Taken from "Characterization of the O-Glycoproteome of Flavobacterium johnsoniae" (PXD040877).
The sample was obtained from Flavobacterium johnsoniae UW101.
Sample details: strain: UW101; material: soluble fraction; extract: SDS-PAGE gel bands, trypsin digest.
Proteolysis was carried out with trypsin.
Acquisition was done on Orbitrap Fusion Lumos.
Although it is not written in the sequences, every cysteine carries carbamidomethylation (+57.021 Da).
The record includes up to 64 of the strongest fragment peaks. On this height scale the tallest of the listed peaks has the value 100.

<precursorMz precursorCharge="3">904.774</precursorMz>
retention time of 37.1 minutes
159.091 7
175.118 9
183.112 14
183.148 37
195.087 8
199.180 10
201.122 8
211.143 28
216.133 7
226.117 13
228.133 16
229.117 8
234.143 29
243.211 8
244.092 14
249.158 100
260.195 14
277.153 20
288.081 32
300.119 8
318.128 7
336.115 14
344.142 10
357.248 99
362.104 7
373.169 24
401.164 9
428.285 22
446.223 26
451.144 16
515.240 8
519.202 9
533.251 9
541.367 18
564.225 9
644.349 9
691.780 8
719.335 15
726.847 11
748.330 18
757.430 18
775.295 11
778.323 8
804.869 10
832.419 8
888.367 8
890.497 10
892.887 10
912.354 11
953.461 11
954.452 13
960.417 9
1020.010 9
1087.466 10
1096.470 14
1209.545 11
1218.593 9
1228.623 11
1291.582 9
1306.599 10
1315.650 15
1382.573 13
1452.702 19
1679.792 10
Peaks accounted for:
ion	m/z
y2	260.195
y3	357.248
y4	428.285
y5	541.367
y8	890.497
y11	1228.623
y12	1315.650
y13	1452.702
y22^2	1218.593
b2	277.153
b5	564.225
y17-NH3^2	953.461
a2	249.158
int GDD	288.081
int YGD	336.115
int DDL	344.142
int GDDL	401.164
int YGDD	451.144
Peptide call: LYGDDLLNENLHSSNHSFDLAPIK (0.90)
Modifications: none | Molecular formula: C120H182N32O40 | Calculated mass: 2711.3191 Da | Matched intensity: 44% | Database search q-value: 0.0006 | Source protein: CBS domain and cyclic nucleotide-regulated nucleotidyltransferase (Fjoh_2480, A5FH19) | Location: 149-172 | Observed mass: 2711.300 Da | Order not fixed by the main ion series: L1-Y2, G3-D5, L6-L11, S14-H16, S17-D19, I23-K24